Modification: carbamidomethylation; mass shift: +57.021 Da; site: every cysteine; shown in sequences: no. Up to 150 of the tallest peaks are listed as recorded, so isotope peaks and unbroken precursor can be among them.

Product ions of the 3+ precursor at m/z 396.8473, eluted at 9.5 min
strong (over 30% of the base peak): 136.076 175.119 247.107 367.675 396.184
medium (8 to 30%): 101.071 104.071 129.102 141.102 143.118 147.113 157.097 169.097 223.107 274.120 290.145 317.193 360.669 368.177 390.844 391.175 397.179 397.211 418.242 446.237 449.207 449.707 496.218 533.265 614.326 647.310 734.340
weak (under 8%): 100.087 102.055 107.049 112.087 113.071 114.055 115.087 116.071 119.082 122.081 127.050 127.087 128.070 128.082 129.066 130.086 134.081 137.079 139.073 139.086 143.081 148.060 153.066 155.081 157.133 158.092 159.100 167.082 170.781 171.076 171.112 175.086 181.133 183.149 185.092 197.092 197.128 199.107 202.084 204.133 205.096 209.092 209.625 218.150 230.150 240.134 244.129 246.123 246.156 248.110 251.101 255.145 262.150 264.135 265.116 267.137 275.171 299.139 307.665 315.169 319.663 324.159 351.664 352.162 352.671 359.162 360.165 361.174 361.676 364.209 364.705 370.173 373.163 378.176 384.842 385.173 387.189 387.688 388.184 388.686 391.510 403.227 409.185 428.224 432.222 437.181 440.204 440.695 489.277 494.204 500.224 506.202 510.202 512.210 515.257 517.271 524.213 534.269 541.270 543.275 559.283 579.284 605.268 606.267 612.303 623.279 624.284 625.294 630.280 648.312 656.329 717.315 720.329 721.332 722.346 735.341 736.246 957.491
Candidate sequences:
* QYYSNDKDR [confident]
Formula: C50H73N15O19
Cleavages seen: 7 of 8
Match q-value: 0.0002
From protein: 2-oxoglutarate dehydrogenase, mitochondrial (AXG93_4188s1010, A0A176WDE6)
Protein positions: 400-408
Protein's organism: Marchantia polymorpha
Measured neutral mass: 1187.520 Da
Stretches of unproven order: Q1-Y2
Identified fragments:
101.071,a1
112.087,imm. R-NH3
136.076,imm. Y
137.079,imm. Y M+1
158.092,y1-NH3
175.119,y1
209.625,y3 2+
223.107,internal YS-CO
244.129,internal DK
251.101,internal YS
264.135,a2
267.137,y4 2+
274.120,b2-H2O
290.145,y2
324.159,y5 2+
359.162,y6-NH3 2+
367.675,y6 2+
368.177,y6 2+ M+1
390.844,precursor-H2O 3+
391.175,precursor-H2O 3+ M+1
391.510,precursor-H2O 3+ M+2
418.242,y3
437.181,b3-H2O
440.204,y7-H2O 2+
440.695,y7-NH3 2+
449.207,y7 2+
449.707,y7 2+ M+1
515.257,y4-H2O
524.213,b4-H2O
533.265,y4
534.269,y4 M+1
630.280,y5-NH3
647.310,y5
648.312,y5 M+1
717.315,y6-NH3
734.340,y6
735.341,y6 M+1

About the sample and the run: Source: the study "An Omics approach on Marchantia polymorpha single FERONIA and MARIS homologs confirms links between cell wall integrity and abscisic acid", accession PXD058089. Material from Marchantia polymorpha was analysed. Sample details: run type: fraction series; material: thallus with rhizoids; pooled conditions: Tak-1, Tak-2, Mpfer-1, Mpmri-1; extract: strong cation exchange fractionation; fraction: SCX fraction 6. The digestion used trypsin. MS/MS on Q Exactive Plus, fragmentation by HCD.